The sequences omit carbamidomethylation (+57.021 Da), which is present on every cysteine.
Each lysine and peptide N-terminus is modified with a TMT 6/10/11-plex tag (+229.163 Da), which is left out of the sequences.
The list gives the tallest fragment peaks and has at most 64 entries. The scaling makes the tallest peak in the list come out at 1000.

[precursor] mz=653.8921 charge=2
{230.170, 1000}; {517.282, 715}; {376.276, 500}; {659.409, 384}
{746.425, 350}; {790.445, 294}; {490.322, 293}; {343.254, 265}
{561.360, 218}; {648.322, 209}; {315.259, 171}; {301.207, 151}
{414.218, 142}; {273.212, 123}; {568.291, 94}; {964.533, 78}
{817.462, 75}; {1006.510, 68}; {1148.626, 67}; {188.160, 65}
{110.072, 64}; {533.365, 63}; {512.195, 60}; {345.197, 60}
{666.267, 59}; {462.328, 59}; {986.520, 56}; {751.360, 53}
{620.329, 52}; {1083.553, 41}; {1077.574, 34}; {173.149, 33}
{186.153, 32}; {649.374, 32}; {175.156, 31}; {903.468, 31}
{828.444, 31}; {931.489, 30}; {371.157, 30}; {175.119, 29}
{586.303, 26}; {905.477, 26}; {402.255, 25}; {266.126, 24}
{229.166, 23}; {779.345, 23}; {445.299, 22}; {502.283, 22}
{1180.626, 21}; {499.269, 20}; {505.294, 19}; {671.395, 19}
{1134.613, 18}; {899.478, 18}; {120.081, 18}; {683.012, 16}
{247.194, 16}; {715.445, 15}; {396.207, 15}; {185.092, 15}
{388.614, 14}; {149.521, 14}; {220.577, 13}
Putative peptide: LFAPGTDK
Assignment confidence: almost certain, 99%
Chemical formula: C55[13C]8H101N11[15N]2O16 | Calculated monoisotopic mass: 1305.7698 Da | Precursor mass error: -0.1 ppm | Order not fixed by the main ion series: G5-D7
Peak annotations: F immonium = 120.081, whole tag = 230.170, a1 = 315.259, b1 = 343.254, PGTD internal = 371.157, y1 = 376.276, a2 = 462.328, b2 = 490.322, a3 = 533.365, b3 = 561.360, y4 = 649.374, y5 = 746.425, y6 = 817.462, y7 = 964.533

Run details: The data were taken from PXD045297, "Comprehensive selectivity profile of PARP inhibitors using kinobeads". The biological source of the sample is Homo sapiens. The sample: material: lysate mix of HEK293, K-562, HepG2 cells and placenta; method: kinobeads pull-down, TMT labelled. Digestion protease: trypsin.